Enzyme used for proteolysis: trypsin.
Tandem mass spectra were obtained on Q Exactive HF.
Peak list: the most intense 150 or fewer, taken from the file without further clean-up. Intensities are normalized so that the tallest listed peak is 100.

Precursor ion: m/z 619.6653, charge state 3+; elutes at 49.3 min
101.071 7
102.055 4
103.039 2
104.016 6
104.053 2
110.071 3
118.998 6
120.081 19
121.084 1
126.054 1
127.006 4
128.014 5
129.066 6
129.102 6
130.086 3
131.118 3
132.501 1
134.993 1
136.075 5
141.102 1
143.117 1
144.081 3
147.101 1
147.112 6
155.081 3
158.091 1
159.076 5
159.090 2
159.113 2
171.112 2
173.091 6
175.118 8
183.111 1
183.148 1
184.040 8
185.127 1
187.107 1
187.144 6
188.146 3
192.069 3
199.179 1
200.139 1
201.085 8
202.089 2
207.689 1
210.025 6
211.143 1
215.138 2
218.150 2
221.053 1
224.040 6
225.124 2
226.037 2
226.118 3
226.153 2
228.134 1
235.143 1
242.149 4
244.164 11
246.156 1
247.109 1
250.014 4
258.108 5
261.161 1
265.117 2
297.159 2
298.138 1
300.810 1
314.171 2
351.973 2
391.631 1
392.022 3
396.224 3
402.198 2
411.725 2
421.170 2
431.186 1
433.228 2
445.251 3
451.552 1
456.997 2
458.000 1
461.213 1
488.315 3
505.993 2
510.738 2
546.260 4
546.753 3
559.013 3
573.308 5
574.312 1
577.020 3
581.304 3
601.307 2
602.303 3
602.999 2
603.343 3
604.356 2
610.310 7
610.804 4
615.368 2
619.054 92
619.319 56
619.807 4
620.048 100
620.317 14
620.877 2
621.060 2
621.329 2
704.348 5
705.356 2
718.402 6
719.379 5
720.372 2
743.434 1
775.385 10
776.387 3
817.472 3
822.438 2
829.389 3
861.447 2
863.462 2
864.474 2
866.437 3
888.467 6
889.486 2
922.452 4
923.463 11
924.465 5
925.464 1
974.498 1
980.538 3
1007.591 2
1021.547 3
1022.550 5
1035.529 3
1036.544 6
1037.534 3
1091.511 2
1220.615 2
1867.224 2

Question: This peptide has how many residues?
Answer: Peptide length = 17 residues.

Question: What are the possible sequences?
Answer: LQPQAVNAFLAMQQAAR
Confidence in the match: very high

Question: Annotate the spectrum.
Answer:
m/z 101.07: imm(Q)
m/z 104.05: imm(M)
m/z 120.08: imm(F)
m/z 121.08: imm(F) 13C
m/z 158.09: y(1)-NH3
m/z 175.12: y(1)
m/z 225.12: b(2)-NH3
m/z 242.15: b(2)
m/z 246.16: y(2)
m/z 445.25: y(4)
m/z 573.31: y(5)
m/z 574.31: y(5) 13C
m/z 602.30: y(11)-NH3²⁺
m/z 704.35: y(6)
m/z 705.36: y(6) 13C
m/z 775.39: y(7)
m/z 776.39: y(7) 13C
m/z 822.44: b(8)
m/z 888.47: y(8)
m/z 1035.53: y(9)
m/z 1220.62: y(11)